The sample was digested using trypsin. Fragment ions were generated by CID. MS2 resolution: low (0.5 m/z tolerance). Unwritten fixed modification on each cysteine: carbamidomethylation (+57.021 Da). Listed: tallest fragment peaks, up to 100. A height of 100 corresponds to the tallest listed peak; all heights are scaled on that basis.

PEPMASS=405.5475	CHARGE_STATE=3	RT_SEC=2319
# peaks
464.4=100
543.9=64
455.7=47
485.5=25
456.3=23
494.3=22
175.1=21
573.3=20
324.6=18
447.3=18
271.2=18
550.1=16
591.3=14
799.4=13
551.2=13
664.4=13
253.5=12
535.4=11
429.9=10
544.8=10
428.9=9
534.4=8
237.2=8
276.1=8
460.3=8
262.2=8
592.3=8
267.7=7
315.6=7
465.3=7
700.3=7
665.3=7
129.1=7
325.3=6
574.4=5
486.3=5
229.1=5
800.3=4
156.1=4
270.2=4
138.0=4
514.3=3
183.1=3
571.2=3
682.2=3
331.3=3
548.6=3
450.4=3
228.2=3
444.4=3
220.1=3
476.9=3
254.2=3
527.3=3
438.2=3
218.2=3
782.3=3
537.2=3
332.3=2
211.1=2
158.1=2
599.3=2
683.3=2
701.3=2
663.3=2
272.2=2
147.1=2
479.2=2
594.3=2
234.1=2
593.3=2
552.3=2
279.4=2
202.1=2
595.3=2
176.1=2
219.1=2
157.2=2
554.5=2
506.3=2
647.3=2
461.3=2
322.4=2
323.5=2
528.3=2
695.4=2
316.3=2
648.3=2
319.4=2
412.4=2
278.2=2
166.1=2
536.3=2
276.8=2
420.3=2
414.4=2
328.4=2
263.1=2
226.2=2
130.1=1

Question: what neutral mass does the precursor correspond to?
The value is 1213.621 Da, the product of (m/z − 1.00728) and 3.

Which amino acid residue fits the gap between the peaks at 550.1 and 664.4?
The interval measures 114.3 and matches asparagine (N), residue mass 114.0.

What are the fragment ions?
* 175.1 = y1
* 228.2 = b2
* 271.2 = y2-17
* 276.1 = b5^2+
* 429.9 = y7^2+
* 455.7 = b8-18^2+ or b8-17^2+
* 464.4 = b8^2+
* 494.3 = y8^2+
* 543.9 = y9^2+
* 550.1 = y4
* 664.4 = y5

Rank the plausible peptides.
KVEGHNFDIR - 0.99

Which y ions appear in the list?
y1, y4, y5, y7, y8 and y9.